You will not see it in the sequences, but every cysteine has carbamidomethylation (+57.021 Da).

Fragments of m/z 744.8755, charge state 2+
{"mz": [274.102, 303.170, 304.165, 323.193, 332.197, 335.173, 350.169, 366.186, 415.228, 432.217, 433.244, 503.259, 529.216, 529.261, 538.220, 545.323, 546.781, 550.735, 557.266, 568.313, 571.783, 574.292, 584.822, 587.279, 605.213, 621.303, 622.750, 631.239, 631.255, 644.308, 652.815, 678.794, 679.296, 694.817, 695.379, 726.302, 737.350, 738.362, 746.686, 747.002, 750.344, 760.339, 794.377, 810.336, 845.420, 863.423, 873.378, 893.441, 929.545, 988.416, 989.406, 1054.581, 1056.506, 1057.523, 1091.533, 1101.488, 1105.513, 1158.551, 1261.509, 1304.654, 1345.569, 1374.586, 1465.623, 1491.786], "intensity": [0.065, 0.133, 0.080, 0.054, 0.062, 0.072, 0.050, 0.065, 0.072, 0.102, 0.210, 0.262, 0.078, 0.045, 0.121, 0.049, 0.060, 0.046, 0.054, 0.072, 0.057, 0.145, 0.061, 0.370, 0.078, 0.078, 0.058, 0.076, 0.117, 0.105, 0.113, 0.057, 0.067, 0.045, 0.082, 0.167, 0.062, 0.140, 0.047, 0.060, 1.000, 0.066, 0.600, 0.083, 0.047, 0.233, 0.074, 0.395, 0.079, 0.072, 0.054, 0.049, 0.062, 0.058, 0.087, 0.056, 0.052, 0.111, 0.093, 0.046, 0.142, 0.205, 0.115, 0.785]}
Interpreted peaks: b3 = 332.197; b4-H2O = 415.228; b4 = 433.244; y4 = 503.259; y5-NH3 = 557.266; y5 = 574.292; y11-NH3^2 = 644.308; y11^2 = 652.815; b6 = 695.379; y6 = 737.350; y7 = 794.377; y8 = 893.441; y9 = 1056.506
Proposed peptide: IAFTYVGYANQNK, 0.99
Modifications: none
Monoisotopic mass: 1487.7409 Da
Mass error: -3.0 ppm
Matched intensity: 27%
From protein: Iron complex outermembrane recepter protein (SAMN05444388_101631, A0A1M5H058)
Species: Flavobacterium johnsoniae
Neutral mass: 1487.736 Da
Order not shown by the fragments: I1-A2, N10-K13

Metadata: Sample origin: Flavobacterium johnsoniae. Sample conditions: medium: CYE medium. The peptides result from digestion with trypsin. Recorded on timsTOF Pro.